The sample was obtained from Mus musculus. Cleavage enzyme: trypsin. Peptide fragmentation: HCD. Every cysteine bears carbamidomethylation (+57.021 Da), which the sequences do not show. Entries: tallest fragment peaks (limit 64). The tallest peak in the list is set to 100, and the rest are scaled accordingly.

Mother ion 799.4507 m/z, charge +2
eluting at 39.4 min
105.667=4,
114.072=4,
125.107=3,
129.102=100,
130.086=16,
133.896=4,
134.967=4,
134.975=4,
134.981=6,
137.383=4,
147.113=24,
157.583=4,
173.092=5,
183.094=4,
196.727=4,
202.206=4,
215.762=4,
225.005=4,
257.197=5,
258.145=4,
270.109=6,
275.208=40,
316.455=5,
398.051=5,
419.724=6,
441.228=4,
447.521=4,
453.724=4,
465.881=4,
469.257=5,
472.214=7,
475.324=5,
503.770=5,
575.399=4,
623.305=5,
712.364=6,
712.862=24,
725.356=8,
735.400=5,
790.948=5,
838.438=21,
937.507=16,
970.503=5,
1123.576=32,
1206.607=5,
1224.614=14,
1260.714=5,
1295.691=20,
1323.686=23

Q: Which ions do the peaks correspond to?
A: 129.102 -> y1-18; 130.086 -> y1-17; 147.113 -> y1; 257.197 -> y2-18; 275.208 -> y2; 419.724 -> b8^2+; 469.257 -> b9^2+; 472.214 -> b4; 475.324 -> y4; 725.356 -> b7; 838.438 -> b8; 937.507 -> b9; 1123.576 -> b11; 1206.607 -> b12-18; 1224.614 -> b12; 1295.691 -> a13; 1323.686 -> b13

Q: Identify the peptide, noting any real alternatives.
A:
1. GREEGPVLVADTVKK, probability 99%